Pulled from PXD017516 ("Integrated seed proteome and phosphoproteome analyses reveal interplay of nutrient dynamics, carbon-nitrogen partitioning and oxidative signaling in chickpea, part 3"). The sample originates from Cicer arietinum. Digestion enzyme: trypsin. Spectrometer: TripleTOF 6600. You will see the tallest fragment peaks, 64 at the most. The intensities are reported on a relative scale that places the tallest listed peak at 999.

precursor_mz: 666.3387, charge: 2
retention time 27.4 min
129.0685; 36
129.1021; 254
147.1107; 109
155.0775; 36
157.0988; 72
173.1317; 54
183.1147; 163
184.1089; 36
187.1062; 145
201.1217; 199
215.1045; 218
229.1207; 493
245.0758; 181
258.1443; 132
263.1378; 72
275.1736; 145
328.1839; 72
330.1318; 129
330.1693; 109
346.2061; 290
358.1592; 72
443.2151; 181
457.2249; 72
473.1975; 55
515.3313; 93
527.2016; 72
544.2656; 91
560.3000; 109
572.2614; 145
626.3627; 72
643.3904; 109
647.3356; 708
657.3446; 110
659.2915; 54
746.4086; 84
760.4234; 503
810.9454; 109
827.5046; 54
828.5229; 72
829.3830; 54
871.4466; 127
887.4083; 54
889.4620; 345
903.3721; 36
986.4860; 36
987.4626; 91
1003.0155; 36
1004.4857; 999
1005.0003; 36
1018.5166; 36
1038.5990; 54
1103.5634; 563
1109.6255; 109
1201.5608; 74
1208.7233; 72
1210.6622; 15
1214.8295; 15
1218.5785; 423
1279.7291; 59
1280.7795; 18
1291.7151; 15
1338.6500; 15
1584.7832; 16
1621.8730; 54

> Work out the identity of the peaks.
mz,ion
129.10,y1-H2O
147.11,y1
187.11,int(DV-CO)
201.12,a2
215.10,int(DV)
229.12,b2
245.08,int(DE)
258.14,y2-NH3
275.17,y2
328.18,b3
330.13,int(DVD)
330.17,int(ELS)
346.21,y3
358.16,int(DEL)
443.22,b4
544.27,a5
560.30,y5
572.26,b5
647.34,y6
657.34,prec-H2O²⁺
760.42,y7
871.45,y8-H2O
887.41,b8
889.46,y8
986.49,b9
987.46,y9-NH3
1004.49,y9
1103.56,y10
1201.56,y11-NH3
1218.58,y11

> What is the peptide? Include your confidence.
IDVDELSDVAQK
Chance of being right: 0.99
Alternative assignments: none found

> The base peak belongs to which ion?
The peak at m/z 1004.4857 is y9: the last 9 residues (DELSDVAQK), charge 1+.

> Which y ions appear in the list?
y1, y2, y3, y5, y6, y7, y8, y9, y10 and y11.